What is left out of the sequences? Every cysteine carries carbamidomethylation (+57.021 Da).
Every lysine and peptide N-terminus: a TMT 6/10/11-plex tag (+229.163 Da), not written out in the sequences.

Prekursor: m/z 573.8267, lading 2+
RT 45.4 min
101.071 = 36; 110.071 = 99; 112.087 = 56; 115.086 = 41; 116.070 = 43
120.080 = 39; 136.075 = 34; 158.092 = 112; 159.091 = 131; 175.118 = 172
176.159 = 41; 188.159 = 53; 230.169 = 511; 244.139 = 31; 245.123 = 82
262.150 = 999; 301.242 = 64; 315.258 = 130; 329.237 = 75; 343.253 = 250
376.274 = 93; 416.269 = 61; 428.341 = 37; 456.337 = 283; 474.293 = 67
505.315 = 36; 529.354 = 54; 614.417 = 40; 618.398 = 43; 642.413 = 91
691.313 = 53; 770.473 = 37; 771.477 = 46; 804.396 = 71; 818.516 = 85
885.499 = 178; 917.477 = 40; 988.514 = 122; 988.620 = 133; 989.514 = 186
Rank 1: LLWQDSR (confidence 99%)
Modifications: only the fixed ones
Calculated monoisotopic mass: 1145.6396 Da
Precursor error: -0.7 ppm
Matched intensity: 69%
Source protein: Large ribosomal subunit protein uL4m (MRPL4, Q9BYD3)
Measured neutral mass: 1145.639 Da
Peak annotations:
m/z 175.118: y1
m/z 262.150: y2
m/z 691.313: y5
m/z 804.396: y6
m/z 343.253: b1
m/z 456.337: b2
m/z 642.413: b3
m/z 770.473: b4
m/z 885.499: b5
m/z 158.092: y1-NH3
m/z 244.139: y2-H2O
m/z 245.123: y2-NH3
m/z 315.258: a1
m/z 428.341: a2
m/z 614.417: a3
m/z 101.071: immonium Q
m/z 112.087: immonium R-NH3
m/z 159.091: immonium W
m/z 230.169: cleaved tag

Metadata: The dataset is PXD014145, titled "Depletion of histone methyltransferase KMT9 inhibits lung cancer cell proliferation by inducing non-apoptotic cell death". Sample: Homo sapiens. Experimental condition: strain: A549; material: cells; time: 3 days after transfection; medium: DMEM with 10% fetal calf serum; mixed conditions: siControl and siKMT9alpha knock-down, 4 replicates each. Proteolysis: trypsin. Precursors were fragmented using HCD; instrument: Q Exactive.